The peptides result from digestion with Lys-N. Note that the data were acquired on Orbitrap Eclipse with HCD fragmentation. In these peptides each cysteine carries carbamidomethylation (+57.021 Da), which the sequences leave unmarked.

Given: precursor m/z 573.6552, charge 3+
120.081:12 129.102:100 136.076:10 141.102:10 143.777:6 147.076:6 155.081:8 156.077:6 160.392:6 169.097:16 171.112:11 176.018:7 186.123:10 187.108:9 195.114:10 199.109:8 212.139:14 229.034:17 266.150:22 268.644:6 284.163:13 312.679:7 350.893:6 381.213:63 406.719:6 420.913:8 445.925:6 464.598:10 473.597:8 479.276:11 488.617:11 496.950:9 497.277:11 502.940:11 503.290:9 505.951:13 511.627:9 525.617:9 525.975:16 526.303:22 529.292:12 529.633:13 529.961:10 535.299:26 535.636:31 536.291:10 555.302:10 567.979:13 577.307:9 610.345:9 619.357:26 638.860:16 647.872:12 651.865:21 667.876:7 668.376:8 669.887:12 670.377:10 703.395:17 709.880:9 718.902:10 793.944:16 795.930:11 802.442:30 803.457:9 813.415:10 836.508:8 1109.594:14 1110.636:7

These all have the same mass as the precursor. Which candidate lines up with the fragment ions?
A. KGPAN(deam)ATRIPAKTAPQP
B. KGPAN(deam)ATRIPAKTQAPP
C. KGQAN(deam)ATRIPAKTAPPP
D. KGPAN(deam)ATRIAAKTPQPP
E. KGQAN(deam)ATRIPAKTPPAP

Choice E, KGQAN(deam)ATRIPAKTPPAP. Matching the b and y ions to the spectrum gives 4 for A, 5 for B, 11 for C, 4 for D and 13 for E.

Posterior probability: 85%
Fragment assignments: 187.11 y2, 284.16 y3, 381.21 y4, 610.35 y6, 667.88 y13^2, 703.40 y14^2, 795.93 y16^2, 186.12 b2, 1109.59 b11, 555.30 b11^2, 619.36 b12^2, 669.89 b13^2, 802.44 b16^2, 266.15 y3-H2O, 169.10 b2-NH3, 709.88 b14-NH3^2, 793.94 b16-NH3^2, 567.98 precursor-NH3^3, 668.38 y13^2 iso1